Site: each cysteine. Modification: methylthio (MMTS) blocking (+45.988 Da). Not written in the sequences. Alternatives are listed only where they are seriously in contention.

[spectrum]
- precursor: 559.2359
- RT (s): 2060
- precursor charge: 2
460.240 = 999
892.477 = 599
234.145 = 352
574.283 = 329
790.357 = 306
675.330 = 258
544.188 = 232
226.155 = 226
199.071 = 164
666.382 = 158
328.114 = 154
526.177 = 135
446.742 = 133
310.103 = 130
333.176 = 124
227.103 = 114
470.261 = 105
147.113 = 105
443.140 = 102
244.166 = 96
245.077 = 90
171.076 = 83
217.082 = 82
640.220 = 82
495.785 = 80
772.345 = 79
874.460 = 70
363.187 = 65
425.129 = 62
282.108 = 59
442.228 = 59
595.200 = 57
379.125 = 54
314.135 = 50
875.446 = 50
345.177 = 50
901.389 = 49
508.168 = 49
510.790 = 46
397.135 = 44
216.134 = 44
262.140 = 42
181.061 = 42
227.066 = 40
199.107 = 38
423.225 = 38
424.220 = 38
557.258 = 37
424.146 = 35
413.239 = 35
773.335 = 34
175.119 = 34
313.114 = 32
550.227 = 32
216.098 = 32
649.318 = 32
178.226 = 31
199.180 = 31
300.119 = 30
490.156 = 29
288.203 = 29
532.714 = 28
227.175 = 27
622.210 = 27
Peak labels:
m/z 147.113: y1
m/z 234.145: y2
m/z 363.187: y3
m/z 460.240: y4
m/z 574.283: y5
m/z 675.330: y6
m/z 790.357: y7
m/z 199.071: b2
m/z 328.114: b3
m/z 443.140: b4
m/z 544.188: b5
m/z 216.134: y2-H2O
m/z 345.177: y3-H2O
m/z 442.228: y4-H2O
m/z 557.258: y5-NH3
m/z 772.345: y7-H2O
m/z 773.335: y7-NH3
m/z 901.389: y8-H2O
m/z 181.061: b2-H2O
m/z 310.103: b3-H2O
m/z 425.129: b4-H2O
m/z 526.177: b5-H2O
m/z 640.220: b6-H2O
m/z 171.076: a2
m/z 300.119: a3
m/z 550.227: precursor-H2O^2
m/z 199.107: PE-CO internal
m/z 216.098: TN internal
m/z 217.082: SE internal
m/z 227.066: ED-H2O internal
m/z 227.103: PE internal
m/z 245.077: ED internal
m/z 314.135: PES internal
Proposed peptides:
#1 [Gln->pyro-Glu]-QSEDTNPESK (confidence 0.99)
Modifications: cyclisation to pyroglutamate on the N-terminus
Chemical formula: C44H68N12O22
Calculated monoisotopic mass: 1116.4571 Da
Error: +0.1 ppm
Source protein: Luc7-like protein 3 (Luc7l3, Q5SUF2)
Residues: 399-408
Protein's organism: Mus musculus
Stretches of unproven order: Q1-S2

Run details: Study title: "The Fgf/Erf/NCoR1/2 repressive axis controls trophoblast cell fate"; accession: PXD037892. The sample was taken from Mus musculus. Sample conditions: strain: TSGFP trophoblast stem cell line; material: trophoblast stem cells; genotype: Tbl1x-3xFlag overexpression; treatment: PD0325901; dose: 3 µM; extract: anti-FLAG co-immunoprecipitation of nuclear extract, on-bead digest; method: Orbitrap Fusion Lumos. Peptides were generated by digestion with trypsin. Fragmentation = HCD.